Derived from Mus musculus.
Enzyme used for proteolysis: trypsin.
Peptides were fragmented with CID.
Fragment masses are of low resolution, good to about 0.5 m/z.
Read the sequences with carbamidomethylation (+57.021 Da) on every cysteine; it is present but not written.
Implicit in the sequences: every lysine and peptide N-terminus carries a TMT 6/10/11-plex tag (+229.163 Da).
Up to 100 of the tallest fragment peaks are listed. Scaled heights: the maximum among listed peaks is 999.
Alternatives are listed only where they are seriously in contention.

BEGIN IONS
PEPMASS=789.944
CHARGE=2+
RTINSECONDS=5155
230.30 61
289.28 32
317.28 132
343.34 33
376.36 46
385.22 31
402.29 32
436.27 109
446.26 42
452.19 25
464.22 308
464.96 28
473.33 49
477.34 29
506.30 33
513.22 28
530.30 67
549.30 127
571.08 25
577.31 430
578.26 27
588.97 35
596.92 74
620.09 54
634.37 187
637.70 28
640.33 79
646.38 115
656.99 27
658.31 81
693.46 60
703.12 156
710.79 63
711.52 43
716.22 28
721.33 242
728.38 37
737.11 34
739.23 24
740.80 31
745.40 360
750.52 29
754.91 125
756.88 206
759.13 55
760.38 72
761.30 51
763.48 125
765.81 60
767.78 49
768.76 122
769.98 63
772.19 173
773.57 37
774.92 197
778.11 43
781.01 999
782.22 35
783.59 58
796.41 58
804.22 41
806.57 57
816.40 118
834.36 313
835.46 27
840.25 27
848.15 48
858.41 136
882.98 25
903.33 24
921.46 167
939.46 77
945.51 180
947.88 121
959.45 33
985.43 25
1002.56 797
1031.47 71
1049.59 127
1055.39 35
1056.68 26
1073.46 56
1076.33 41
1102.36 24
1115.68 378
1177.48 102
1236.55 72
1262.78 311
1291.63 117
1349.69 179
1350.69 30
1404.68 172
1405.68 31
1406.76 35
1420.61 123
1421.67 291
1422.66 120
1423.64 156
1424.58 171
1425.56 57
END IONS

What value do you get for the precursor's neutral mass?
Using (m/z − 1.00728) × 2, the mass is 1577.873 Da.

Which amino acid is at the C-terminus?
That is arginine (R).

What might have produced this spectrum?
SFLGSISQQNIR
Estimated confidence: almost certain, 99%

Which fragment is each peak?
781.01: precursor-H2O^2, 1002.56: y_9, 577.31: b_3, 1115.68: y_10, 745.40: y_6, 834.36: b_6, 1262.78: y_11, 464.22: b_2, 721.33: b_5, 634.37: b_4, 945.51: y_8, 1404.68: b_11, 921.46: b_7, 858.41: y_7, 317.28: b_1, 1049.59: b_8, 549.30: a_3, 816.40: b_6-H2O, 1291.63: b_10, 436.27: a_2, 1177.48: b_9, 658.31: y_5, 640.33: y_5-H2O, 1031.47: b_8-H2O, 530.30: y_4, 693.46: a_5, 446.26: b_2-H2O, 728.38: y_6-NH3, 289.28: a_1, 402.29: y_3, 1405.68: b_11 isotope, 385.22: y_3-NH3, 513.22: y_4-NH3, 835.46: b_6 isotope, 578.26: b_3 isotope, 985.43: y_9-NH3

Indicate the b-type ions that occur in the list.
b1, b2, b3, b4, b5, b6, b7, b8, b9, b10 and b11.

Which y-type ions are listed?
y3, y4, y5, y6, y7, y8, y9, y10 and y11.

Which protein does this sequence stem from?
PIH1 domain-containing protein 1 (Pih1d1, Q9CQJ2), residues 169 to 180.

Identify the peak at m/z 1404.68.
At m/z 1404.68: b_11, corresponding to the first 11 residues (SFLGSISQQNI), charge 1+.